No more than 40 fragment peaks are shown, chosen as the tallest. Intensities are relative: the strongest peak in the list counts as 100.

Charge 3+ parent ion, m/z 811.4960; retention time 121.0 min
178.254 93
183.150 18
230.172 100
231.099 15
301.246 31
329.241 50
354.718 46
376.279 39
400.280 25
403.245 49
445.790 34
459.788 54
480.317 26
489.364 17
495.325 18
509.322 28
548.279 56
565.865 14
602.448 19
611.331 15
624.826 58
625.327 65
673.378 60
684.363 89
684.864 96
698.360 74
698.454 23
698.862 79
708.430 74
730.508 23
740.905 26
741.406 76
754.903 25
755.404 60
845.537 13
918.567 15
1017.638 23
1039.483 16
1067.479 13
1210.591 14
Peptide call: [+229.1629]-IHIDPLVIALSADN[+0.9840]GALLK[+229.1629]
Assignment confidence: 99%
Other contenders: n/a
PTMs: a TMT 6/10/11-plex tag on the N-terminus, deamidation on N14 and a TMT 6/10/11-plex tag on K19 | Molecular formula: C106[13C]8H192N24[15N]2O31 | Calculated monoisotopic mass: 2431.4456 Da | Precursor mass error: +8.5 ppm | Matched intensity: 32% | From protein: Dihydropteroate synthase DHPS (Dhaf_0722, B8FW00) | Protein positions: 157-175
Annotated peaks:
178.254 93 unknown
183.150 18 unknown
230.172 100 tag ion
231.099 15 unknown
301.246 31 unknown
329.241 50 unknown
354.718 46 b4^2+
376.279 39 y1
400.280 25 unknown
403.245 49 b5^2+
445.790 34 unknown
459.788 54 b6^2+
480.317 26 b2
489.364 17 y2
495.325 18 unknown
509.322 28 b7^2+
548.279 56 unknown
565.865 14 b8^2+
602.448 19 y3
611.331 15 unknown
624.826 58 unknown
625.327 65 unknown
673.378 60 unknown
684.363 89 unknown
684.864 96 unknown
698.360 74 unknown
698.454 23 unknown
698.862 79 unknown
708.430 74 b4
730.508 23 y5
740.905 26 unknown
741.406 76 unknown
754.903 25 unknown
755.404 60 unknown
845.537 13 y6
918.567 15 b6
1017.638 23 b7
1039.483 16 unknown
1067.479 13 unknown
1210.591 14 unknown

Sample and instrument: This sample is of Desulfitobacterium hafniense DCB-2 origin. Recorded for this sample: strain: DCB-2; material: cells; extract: OFF-Gel peptide fraction; fraction: 01. Digested with trypsin. Instrument: Orbitrap Fusion Lumos; fragmentation: HCD.